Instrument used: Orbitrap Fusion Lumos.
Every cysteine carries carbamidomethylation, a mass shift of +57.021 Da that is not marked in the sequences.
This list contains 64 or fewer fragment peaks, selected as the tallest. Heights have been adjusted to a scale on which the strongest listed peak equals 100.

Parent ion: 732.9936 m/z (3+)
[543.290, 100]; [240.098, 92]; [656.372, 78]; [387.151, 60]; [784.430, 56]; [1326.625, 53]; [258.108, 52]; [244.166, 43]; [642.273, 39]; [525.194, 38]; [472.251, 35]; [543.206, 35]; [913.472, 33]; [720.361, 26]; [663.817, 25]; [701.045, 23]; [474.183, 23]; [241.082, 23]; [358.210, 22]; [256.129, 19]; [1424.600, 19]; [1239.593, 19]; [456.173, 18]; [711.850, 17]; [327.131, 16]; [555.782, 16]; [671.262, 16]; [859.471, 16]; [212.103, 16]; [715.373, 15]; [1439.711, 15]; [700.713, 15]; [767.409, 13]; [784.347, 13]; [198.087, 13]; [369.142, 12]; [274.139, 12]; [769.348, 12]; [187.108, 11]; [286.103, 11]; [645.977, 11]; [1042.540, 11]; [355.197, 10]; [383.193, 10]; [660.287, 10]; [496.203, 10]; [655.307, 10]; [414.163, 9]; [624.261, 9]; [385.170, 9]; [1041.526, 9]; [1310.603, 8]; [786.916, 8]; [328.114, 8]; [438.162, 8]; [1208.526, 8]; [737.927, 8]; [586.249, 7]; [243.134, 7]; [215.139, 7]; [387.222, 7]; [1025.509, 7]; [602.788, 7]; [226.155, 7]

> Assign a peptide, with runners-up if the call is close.
1) (ac)-SQESSVLSES(ph)QEQLANNPK | 0.90
2) (ac)-SQESSVLS(ph)ESQEQLANNPK | 0.05
The peaks do not settle the modification site.

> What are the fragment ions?
y(2) +PK	244.166
y(3) +N	358.210
y(4) +N	472.251
y(5) +A	543.290
y(6) +L	656.372
y(7) +Q	784.430
y(8) +E	913.472
y(9) +Q	1041.526
y(10) +S(ph)	1208.526
y(12) +SE	1424.600
y(13)^2 +L	769.348
b(2) +(ac)-SQ	258.108
b(3) +E	387.151
b(4) +S	474.183
b(6) +SV	660.287
y(2)-18	226.155
y(7)-17	767.409
y(10)-98^2	555.782
y(11)-98	1239.593
y(12)-98	1326.625
y(12)-98^2	663.817
y(13)-98	1439.711
y(13)-98^2	720.361
b(2)-18	240.098
b(2)-17	241.082
b(3)-18	369.142
b(4)-18	456.173
b(5)-18	543.206
b(6)-18	642.273
internal SV	187.108
internal NP	212.103
internal SSV-18	256.129
internal SSV	274.139
internal SSVL	387.222
y(9) M+1	1042.540

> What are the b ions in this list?
b2, b3, b4 and b6.

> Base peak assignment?
The ion y(5) gives the peak at m/z 543.290; it corresponds to the last 5 residues (ANNPK), charge 1+.